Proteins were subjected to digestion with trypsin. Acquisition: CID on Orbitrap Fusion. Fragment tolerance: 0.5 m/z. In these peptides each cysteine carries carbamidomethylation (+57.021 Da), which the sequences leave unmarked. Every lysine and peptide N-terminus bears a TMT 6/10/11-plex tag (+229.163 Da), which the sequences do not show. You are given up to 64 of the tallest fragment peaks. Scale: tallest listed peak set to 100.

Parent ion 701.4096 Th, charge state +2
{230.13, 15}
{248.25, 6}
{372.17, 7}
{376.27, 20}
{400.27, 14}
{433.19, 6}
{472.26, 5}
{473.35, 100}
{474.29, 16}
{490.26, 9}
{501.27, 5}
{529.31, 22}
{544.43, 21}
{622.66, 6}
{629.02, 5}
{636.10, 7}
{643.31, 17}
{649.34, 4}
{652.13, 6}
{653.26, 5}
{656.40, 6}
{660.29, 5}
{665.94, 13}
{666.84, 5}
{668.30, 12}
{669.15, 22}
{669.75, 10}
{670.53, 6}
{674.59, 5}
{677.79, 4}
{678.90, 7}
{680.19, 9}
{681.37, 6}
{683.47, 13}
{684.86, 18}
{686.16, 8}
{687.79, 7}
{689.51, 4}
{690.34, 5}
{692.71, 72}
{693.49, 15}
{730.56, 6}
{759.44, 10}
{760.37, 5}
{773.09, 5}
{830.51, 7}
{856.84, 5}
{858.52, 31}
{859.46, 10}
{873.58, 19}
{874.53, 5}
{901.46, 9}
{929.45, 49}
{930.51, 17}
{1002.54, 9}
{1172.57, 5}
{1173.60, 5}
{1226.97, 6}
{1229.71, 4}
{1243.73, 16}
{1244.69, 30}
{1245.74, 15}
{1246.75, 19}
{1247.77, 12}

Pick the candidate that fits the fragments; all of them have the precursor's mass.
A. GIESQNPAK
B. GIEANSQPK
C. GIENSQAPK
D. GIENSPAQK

Pick C, GIENSQAPK.

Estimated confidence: 99%
Annotated peaks:
| m/z | ion |
|---|---|
| 473.35 | y2 |
| 692.71 | parent-H2O++ |
| 929.45 | b7 |
| 858.52 | b6 |
| 529.31 | b3 |
| 544.43 | y3 |
| 376.27 | y1 |
| 873.58 | y6 |
| 930.51 | b7 iso1 |
| 643.31 | b4 |
| 474.29 | y2 iso1 |
| 400.27 | b2 |
| 759.44 | y5 |
| 859.46 | b6 iso1 |
| 1002.54 | y7 |
| 901.46 | a7 |
| 830.51 | a6 |
| 501.27 | a3 |
| 874.53 | y6 iso1 |
| 760.37 | y5 iso1 |